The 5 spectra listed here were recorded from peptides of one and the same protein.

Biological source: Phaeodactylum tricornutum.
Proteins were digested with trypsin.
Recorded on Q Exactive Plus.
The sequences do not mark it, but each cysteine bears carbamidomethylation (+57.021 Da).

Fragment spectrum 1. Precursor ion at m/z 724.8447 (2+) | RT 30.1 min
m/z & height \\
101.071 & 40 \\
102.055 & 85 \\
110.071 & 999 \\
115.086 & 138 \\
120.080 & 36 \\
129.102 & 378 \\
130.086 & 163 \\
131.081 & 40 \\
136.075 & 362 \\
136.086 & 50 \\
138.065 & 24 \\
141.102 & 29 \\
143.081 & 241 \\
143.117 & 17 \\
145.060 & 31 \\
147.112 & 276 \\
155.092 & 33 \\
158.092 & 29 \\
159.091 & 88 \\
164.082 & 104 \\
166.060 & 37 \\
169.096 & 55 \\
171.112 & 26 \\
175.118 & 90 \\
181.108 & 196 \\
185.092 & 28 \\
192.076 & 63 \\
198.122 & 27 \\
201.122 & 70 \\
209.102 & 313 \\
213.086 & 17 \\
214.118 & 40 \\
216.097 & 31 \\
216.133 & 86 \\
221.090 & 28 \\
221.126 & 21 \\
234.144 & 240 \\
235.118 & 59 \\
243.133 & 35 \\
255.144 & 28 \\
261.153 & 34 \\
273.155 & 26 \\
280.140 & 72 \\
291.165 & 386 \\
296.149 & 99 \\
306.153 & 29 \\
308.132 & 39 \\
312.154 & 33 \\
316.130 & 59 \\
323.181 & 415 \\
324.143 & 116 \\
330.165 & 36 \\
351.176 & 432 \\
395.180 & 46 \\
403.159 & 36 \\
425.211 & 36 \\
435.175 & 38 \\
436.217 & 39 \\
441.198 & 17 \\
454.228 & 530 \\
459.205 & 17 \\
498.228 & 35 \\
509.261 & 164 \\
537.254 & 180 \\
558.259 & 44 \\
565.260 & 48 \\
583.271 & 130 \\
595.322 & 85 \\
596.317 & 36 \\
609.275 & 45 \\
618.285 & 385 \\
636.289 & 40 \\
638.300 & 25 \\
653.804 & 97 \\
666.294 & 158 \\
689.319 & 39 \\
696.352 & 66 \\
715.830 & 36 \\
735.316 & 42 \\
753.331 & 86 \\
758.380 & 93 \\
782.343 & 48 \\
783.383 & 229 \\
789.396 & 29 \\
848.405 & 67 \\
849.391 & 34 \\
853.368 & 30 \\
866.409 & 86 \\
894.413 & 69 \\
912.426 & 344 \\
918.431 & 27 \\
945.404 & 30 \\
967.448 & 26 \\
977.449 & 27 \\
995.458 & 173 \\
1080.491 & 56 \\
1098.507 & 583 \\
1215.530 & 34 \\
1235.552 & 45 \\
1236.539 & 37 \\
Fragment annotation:
147.112: y1 +K
234.144: y2 +S
291.165: y3 +G
454.228: y4 +Y
583.271: y5 +E
696.352: y6 +L
783.383: y7 +S
912.426: y8 +E
1098.507: y9 +W
1235.552: y10 +H
618.285: y10^2
653.804: y11^2 +A
689.319: y12^2 +A
143.081: b2 +AA
214.118: b3 +A
351.176: b4 +H
537.254: b5 +W
666.294: b6 +E
753.331: b7 +S
866.409: b8 +L
995.458: b9 +E
498.228: b9^2
1215.530: b11 +YG
129.102: y1-18
130.086: y1-17
216.133: y2-18
273.155: y3-18
436.217: y4-18
565.260: y5-18
894.413: y8-18
1080.491: y9-18
609.275: y10-18^2
735.316: b7-18
848.405: b8-18
977.449: b9-18
115.086: a2
323.181: a4
509.261: a5
638.300: a6
715.830: parent-18^2
145.060: internal-GS
181.108: internal-AH-28
201.122: internal-SL
209.102: internal-AH
221.090: internal-YG
243.133: internal-LE
280.140: internal-AAH
296.149: internal-HW-28
312.154: internal-ESL-18
316.130: internal-WE
324.143: internal-HW
330.165: internal-ESL
395.180: internal-AHW
403.159: internal-WES
459.205: internal-ESLE
102.055: immonium E
110.071: immonium H
136.075: immonium Y
159.091: immonium W
Top candidate: AAAHWESLEYGSK
Posterior probability: 0.99

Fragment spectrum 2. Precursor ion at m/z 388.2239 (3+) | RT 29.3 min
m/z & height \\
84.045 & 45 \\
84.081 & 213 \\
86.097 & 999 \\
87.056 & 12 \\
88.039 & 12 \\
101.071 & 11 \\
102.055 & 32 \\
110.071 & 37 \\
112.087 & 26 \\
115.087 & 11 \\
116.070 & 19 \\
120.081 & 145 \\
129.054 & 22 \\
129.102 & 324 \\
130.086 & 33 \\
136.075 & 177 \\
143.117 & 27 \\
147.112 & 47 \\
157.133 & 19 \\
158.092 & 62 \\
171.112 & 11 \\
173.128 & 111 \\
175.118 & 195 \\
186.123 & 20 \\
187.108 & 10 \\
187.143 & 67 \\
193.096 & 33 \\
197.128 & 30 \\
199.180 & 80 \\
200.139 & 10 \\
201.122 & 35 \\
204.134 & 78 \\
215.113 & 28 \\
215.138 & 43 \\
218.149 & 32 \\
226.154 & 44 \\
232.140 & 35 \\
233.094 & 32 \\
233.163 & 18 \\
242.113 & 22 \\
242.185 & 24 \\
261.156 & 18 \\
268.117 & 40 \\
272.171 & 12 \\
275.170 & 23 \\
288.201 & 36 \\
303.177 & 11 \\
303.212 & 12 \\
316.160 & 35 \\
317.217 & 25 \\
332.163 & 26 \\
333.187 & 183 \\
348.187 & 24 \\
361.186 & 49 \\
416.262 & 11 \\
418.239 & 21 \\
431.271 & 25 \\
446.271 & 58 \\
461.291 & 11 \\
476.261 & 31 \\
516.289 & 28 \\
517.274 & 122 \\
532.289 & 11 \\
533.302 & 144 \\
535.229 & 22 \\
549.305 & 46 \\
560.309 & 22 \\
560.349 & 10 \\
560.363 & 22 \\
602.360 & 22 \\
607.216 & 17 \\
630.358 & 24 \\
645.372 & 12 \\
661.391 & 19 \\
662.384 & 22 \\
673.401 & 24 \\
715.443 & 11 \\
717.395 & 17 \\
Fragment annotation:
175.118: y1 +R
232.140: y2 +G
333.187: y3 +T
446.271: y4 +I
533.302: y5 +S
226.154: b2 +KP
517.274: b5 +SGF
630.358: b6 +I
717.395: b7 +S
158.092: y1-17
215.113: y2-17
316.160: y3-17
602.360: a6
173.128: internal-IS-28
187.143: internal-IT-28
197.128: internal-IT-18
201.122: internal-IS
215.138: internal-IT
242.113: internal-PSG
84.081: immonium K-17
86.097: immonium L/I
112.087: immonium R-17
120.081: immonium F
Top candidate: KPSGFISITGR
Posterior probability: 0.99

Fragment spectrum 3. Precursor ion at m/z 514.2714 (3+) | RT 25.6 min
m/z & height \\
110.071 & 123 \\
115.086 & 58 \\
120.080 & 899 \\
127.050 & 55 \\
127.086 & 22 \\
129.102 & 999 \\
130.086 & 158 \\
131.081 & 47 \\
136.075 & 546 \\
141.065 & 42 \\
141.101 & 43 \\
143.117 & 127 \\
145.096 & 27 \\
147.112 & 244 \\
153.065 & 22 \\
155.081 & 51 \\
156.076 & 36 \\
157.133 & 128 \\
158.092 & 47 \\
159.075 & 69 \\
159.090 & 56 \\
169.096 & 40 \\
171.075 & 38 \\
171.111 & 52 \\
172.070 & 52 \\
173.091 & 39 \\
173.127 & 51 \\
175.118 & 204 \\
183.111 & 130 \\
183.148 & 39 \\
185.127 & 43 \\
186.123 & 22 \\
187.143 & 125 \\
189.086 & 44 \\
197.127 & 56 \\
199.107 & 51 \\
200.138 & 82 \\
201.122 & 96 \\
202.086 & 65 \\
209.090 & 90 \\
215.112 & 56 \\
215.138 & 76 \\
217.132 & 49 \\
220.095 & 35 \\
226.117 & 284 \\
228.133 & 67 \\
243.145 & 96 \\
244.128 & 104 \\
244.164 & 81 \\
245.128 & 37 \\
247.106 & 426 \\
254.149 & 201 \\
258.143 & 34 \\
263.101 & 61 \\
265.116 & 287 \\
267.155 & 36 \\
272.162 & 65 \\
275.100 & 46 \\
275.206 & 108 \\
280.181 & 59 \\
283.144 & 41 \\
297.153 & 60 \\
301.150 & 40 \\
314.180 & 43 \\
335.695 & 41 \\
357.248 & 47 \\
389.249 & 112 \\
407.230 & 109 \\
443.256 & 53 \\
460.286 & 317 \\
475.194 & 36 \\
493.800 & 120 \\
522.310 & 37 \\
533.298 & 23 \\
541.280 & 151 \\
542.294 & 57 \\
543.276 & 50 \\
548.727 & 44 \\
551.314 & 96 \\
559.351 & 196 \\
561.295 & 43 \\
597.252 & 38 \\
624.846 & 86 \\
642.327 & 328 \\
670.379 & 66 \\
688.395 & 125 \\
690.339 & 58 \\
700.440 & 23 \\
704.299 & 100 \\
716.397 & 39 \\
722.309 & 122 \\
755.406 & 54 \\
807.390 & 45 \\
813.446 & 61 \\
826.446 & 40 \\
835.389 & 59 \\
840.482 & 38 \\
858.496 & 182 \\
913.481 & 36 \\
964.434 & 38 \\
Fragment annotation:
147.112: y1 +K
275.206: y2 +K
389.249: y3 +N
460.286: y4 +A
559.351: y5 +V
280.181: y5^2
688.395: y6 +E
858.496: y8 +GL
493.800: y9^2 +K
551.314: y10^2 +D
624.846: y11^2 +F
129.102: y1-18
130.086: y1-17
443.256: y4-17
670.379: y6-18
335.695: y6-18^2
840.482: y8-18
275.100: b2-18
722.309: b6-18
835.389: b7-18
964.434: b8-18
265.116: a2
301.150: internal-DKG
314.180: internal-ANK
120.080: immonium F
136.075: immonium Y
Top candidate: EYFDKGLEVANKK
Posterior probability: 0.99

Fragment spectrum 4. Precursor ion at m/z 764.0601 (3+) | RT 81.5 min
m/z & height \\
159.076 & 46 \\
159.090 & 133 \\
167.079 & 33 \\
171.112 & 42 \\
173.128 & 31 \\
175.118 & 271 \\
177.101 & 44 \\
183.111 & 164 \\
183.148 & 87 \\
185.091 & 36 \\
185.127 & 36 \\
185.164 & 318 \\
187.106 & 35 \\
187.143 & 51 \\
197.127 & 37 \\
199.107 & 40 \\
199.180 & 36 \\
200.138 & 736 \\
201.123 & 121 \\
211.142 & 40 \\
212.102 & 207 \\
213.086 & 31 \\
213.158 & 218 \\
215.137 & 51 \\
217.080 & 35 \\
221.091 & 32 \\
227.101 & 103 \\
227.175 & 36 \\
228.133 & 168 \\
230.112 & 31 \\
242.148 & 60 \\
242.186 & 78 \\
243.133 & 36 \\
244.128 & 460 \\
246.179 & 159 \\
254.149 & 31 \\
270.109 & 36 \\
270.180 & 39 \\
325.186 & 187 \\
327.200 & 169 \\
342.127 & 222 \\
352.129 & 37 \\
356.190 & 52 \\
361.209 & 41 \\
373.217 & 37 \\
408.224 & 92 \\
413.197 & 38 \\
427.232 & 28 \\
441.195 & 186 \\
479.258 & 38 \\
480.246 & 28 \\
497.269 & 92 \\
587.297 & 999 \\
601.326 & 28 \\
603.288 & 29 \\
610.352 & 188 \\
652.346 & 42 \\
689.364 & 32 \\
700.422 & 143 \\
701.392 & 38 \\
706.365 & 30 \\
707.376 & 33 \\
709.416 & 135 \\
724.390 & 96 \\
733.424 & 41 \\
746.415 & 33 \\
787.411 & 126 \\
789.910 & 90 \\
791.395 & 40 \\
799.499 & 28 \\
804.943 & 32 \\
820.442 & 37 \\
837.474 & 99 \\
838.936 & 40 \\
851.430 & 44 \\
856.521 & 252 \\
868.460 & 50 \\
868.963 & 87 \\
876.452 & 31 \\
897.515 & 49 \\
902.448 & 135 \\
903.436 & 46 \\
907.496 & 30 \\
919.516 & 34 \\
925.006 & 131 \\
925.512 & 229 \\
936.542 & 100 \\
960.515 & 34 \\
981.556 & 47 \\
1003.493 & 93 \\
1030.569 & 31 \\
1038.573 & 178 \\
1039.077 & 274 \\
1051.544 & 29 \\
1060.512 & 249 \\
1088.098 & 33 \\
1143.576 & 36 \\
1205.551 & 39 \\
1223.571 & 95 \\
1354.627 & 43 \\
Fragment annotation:
246.179: y2 +VK
361.209: y3 +D
587.297: y5 +PE
787.411: y7 +SI
902.448: y8 +D
1003.493: y9 +T
1060.512: y10 +G
1223.571: y11 +Y
1354.627: y12 +M
228.133: b2 +NL
325.186: b3 +P
724.390: b7
837.474: b8 +L
936.542: b9 +V
1205.551: y11-18
603.288: y11-18^2
707.376: b7-17
820.442: b8-17
919.516: b9-17
200.138: a2
342.127: internal-PED
352.129: internal-MYG
413.197: internal-DSIP
441.195: internal-PEDV
497.269: internal-PNLTA
610.352: internal-PNLTAL
Top candidate: NLPNLTALVMYGTDSIPEDVK
Posterior probability: 0.99

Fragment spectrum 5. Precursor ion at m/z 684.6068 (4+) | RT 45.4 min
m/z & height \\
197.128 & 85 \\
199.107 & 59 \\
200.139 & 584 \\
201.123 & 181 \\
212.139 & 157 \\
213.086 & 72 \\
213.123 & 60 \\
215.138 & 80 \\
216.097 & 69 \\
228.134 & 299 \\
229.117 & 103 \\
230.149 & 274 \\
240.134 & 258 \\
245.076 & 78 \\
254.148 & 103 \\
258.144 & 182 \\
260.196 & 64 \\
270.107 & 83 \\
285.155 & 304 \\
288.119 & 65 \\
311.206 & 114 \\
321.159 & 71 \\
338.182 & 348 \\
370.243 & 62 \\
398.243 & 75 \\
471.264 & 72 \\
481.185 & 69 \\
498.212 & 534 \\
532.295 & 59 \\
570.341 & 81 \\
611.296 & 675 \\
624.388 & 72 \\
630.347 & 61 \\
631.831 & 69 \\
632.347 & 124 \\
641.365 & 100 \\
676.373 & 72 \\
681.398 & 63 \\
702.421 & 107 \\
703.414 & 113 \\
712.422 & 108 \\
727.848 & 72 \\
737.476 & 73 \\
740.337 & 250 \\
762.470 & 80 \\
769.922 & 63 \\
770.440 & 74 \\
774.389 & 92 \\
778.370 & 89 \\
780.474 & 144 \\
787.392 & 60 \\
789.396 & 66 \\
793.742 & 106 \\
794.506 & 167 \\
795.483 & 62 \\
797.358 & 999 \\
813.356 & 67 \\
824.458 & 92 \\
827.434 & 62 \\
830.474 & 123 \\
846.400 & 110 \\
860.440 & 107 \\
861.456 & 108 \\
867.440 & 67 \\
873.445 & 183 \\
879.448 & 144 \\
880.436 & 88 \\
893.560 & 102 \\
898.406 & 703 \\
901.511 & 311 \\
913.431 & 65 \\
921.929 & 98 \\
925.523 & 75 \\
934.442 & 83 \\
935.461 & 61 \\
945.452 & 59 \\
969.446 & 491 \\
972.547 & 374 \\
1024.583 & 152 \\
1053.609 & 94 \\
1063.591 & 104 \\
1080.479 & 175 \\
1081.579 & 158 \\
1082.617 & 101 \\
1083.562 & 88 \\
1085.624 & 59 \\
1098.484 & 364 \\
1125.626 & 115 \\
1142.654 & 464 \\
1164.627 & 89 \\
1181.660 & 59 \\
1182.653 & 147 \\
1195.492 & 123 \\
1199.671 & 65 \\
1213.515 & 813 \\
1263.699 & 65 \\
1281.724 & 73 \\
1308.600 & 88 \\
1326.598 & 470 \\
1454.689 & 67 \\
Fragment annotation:
338.182: y2 +YR
498.212: y3 +C
611.296: y4 +L
740.337: y5 +E
797.358: y6 +G
898.406: y7 +T
969.446: y8 +A
1098.484: y9 +E
1213.515: y10 +D
1326.598: y11 +I
1454.689: y12 +K
727.848: y12^2
778.370: y13^2 +T
921.929: y16^2 +GTE
793.742: y21^3
860.440: y23^3 +TV
879.448: y24^3 +G
258.144: b3 +VGT
570.341: b6 +VGR
780.474: b8 +PL
893.560: b9 +I
1281.724: b13
641.365: b13^2
321.159: y2-17
481.185: y3-17
1080.479: y9-18
1195.492: y10-18
1308.600: y11-18
240.134: b3-18
762.470: b8-18
1263.699: b13-18
230.149: a3
201.123: internal-TV
229.117: internal-ID
245.076: internal-DE
270.107: internal-GTE-18
288.119: internal-GTE
Top candidate: VGTVGRPLIGTETKIDEATGELCYR
Posterior probability: 0.99

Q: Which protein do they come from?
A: Long-chain acyl-CoA synthetase 4 (U5TS58).

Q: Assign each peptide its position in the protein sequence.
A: NLPNLTALVMYGTDSIPEDVK (160-180), AAAHWESLEYGSK (348-360), VGTVGRPLIGTETKIDEATGELCYR (434-458), KPSGFISITGR (501-511), EYFDKGLEVANKK (602-614).

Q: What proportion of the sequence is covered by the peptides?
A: The coverage comes to 83 of 663 residues, or 13%.